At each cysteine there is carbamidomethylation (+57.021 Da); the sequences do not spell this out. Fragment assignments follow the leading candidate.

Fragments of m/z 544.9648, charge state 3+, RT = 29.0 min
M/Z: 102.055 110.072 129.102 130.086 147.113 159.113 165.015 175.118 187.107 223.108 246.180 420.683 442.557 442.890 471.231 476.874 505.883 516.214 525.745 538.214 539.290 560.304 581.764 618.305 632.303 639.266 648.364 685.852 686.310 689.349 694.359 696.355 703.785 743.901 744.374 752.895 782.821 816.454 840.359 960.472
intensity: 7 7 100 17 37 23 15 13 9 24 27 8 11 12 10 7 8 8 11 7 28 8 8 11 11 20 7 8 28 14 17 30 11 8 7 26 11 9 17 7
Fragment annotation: 102.055 imm(E), 129.102 y_1-H2O, 130.086 y_1-NH3, 147.113 y_1, 246.180 y_2, 539.290 precursor-NH3+++, 560.304 y_5, 632.303 y_11++, 685.852 b_12-NH3++, 689.349 y_6, 694.359 b_12++, 696.355 y_12++, 743.901 b_13++, 744.374 y_13-NH3++, 752.895 y_13++, 816.454 b_7
Candidates, best first:
1. KLKTETDKENAEVK [very strong]
Mods: none
Calculated mass: 1631.8730 Da
Precursor mass error: -0.3 ppm
Explained intensity: 55%
Bond coverage: 8 of 13
Order taken from the database: T4-D7, N10-E12

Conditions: The material is from Homo sapiens. Experimental condition: strain: HCC1143; material: cells; extract: HLA class I bound peptides (immunoprecipitation); method: Q Exactive. Fragmentation | HCD.